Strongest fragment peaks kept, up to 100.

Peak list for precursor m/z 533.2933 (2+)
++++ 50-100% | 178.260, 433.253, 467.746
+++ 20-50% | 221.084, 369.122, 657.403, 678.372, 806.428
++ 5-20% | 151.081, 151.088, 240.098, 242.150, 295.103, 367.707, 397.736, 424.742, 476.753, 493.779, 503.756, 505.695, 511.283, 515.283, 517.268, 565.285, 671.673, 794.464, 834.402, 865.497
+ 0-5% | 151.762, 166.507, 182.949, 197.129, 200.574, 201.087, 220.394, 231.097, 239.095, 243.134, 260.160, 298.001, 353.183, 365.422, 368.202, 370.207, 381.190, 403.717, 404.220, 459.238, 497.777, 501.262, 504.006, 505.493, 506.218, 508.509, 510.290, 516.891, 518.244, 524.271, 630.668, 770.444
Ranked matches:
1. AEAHRIQQI - 99%
Error: -0.6 ppm
Bonds covered: 8 of 8
Organism: Homo sapiens
Peak labels: {"467.746": "b8++", "433.253": "y7++", "806.428": "b7", "678.372": "b6", "657.403": "y5", "242.150": "y2-H2O", "794.464": "y6", "865.497": "y7", "565.285": "b5", "397.736": "y6++", "424.742": "y7-NH3++", "497.777": "y8++", "403.717": "b7++", "243.134": "y2-NH3", "260.160": "y2", "201.087": "b2", "370.207": "y3-H2O", "459.238": "b8-NH3++"}

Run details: The sample analysed here came from Homo sapiens. The sample: material: brain tumor tissue; clinical group: medulloblastoma; extract: HLA class I immunoprecipitation (W6/32). The peptides were measured without protease digestion. Acquisition: CID on Orbitrap Fusion Lumos.